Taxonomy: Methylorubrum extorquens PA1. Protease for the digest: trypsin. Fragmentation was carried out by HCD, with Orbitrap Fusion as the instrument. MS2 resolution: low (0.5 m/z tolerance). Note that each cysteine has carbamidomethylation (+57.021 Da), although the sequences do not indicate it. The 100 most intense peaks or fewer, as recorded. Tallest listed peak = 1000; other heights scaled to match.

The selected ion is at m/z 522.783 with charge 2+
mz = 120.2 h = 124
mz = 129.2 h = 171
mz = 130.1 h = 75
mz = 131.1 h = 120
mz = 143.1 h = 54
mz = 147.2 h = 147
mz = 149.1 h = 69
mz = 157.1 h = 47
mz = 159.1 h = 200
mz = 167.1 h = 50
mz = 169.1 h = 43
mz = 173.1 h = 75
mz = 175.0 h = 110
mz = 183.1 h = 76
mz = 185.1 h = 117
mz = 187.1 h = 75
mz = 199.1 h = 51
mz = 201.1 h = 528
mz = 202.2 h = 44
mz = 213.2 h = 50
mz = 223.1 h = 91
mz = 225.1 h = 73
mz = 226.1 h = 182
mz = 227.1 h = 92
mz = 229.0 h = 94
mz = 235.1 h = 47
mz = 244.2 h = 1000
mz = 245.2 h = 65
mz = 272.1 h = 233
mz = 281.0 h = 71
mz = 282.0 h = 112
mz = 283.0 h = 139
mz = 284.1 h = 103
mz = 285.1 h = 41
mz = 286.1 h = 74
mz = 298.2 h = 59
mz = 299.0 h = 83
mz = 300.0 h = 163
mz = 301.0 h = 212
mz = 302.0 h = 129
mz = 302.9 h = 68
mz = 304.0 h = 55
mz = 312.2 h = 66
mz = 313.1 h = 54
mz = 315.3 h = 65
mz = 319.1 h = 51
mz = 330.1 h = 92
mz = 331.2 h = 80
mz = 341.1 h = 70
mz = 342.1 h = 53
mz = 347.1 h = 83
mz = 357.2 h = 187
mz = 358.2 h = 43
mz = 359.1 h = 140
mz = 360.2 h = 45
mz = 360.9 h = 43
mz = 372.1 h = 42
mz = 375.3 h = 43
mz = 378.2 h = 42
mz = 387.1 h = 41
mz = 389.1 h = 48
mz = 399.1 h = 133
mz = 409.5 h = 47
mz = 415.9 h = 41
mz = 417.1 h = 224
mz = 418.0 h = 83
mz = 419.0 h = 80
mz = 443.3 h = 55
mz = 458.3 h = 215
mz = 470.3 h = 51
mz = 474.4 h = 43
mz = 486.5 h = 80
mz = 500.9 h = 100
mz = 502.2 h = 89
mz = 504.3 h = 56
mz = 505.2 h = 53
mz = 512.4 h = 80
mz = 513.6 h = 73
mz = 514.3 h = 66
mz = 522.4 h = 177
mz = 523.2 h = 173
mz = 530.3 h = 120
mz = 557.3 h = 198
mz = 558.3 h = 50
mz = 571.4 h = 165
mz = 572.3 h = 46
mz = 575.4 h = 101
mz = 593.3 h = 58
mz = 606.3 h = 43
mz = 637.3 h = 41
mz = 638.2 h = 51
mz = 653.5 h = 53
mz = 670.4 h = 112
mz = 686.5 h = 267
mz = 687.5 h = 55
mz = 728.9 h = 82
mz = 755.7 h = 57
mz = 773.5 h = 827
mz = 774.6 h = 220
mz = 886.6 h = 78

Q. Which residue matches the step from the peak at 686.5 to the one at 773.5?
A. A difference of 87.0 is observed; it matches serine (S), residue mass 87.0.

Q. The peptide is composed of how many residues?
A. Length: 9 residues.

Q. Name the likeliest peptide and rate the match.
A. [+43.0058]-DISDTLLPK
Posterior probability: 90%

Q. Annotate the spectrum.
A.
| m/z | ion |
|---|---|
| 129.2 | y(1)-H2O |
| 131.1 | a(1) |
| 147.2 | y(1) |
| 159.1 | b(1) |
| 226.1 | y(2)-H2O |
| 244.2 | y(2) or a(2) |
| 272.1 | b(2) |
| 341.1 | b(3)-H2O |
| 357.2 | y(3) |
| 358.2 | y(3) isotope |
| 359.1 | b(3) |
| 360.2 | b(3) isotope |
| 470.3 | y(4) |
| 557.3 | b(5)-H2O |
| 558.3 | b(5)-H2O isotope |
| 571.4 | y(5) |
| 572.3 | y(5) isotope |
| 575.4 | b(5) |
| 670.4 | b(6)-H2O |
| 686.5 | y(6) |
| 687.5 | y(6) isotope |
| 773.5 | y(7) |
| 774.6 | y(7) isotope |

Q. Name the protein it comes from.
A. Sulfite reductase [NADPH] hemoprotein beta-component (cysI, A9W4X6), residues 205 to 213.

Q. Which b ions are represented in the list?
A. b1, b2, b3 and b5.

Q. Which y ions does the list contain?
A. y1, y3, y4, y5, y6 and y7.